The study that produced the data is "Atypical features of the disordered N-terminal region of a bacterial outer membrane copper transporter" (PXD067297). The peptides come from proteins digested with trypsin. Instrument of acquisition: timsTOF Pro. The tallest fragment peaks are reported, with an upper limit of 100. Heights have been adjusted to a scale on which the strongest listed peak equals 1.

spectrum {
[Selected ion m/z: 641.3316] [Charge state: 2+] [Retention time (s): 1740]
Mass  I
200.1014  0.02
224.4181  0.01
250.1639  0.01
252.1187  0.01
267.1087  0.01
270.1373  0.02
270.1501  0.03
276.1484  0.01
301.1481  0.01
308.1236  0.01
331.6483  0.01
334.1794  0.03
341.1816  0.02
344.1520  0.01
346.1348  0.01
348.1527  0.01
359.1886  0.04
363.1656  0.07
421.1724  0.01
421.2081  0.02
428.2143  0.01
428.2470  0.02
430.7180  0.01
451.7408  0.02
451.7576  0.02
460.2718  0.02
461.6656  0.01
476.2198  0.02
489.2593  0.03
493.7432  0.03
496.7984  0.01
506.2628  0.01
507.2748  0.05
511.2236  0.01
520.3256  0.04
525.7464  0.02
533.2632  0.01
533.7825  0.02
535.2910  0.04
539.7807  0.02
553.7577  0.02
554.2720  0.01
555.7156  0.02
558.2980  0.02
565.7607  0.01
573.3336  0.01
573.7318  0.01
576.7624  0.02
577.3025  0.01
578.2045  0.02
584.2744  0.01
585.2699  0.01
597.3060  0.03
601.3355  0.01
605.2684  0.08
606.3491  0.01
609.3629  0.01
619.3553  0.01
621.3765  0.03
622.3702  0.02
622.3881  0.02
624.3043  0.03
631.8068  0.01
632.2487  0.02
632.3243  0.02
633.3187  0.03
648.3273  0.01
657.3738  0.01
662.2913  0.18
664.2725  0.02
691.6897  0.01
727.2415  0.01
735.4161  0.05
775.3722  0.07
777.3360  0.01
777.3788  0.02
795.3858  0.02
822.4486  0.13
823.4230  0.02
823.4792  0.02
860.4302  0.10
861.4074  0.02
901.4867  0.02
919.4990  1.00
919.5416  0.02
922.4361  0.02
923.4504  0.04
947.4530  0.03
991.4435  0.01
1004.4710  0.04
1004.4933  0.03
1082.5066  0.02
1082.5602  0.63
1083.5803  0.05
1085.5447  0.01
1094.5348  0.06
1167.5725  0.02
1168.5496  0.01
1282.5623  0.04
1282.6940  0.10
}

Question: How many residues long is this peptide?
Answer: A total of 11 residues.

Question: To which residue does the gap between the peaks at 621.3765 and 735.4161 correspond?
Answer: Spacing 114.0396 -> asparagine (N), residue mass 114.0429.

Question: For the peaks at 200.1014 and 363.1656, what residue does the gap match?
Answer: Spacing 163.0642 -> tyrosine (Y), residue mass 163.0633.

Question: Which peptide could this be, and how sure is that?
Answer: AQYPSNTFVVR
Estimated probability: 99%

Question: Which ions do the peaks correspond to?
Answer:
- b2, 200.1014
- b3-17, 346.1348
- internal YPS, 348.1527
- b3, 363.1656
- y8-17^2, 451.7408
- y4, 520.3256
- y9-17^2, 533.2632
- y10-17^2, 597.3060
- y5, 621.3765
- parent-18^2, 632.3243
- y6, 735.4161
- y7, 822.4486
- y8-18, 901.4867
- y8, 919.4990
- b9-17, 991.4435
- y9, 1082.5602

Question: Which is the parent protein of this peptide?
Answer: Guanylate cyclase (CCNA_02786, A0A0H3CBG6), residues 131 to 141.

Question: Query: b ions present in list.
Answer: b2 and b3.

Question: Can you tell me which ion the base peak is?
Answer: m/z 919.4990 corresponds to y8, i.e. the last 8 residues (PSNTFVVR), charge 1+.

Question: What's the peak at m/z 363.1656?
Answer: m/z 363.1656, ion b3, the first 3 residues (AQY), charge 1+.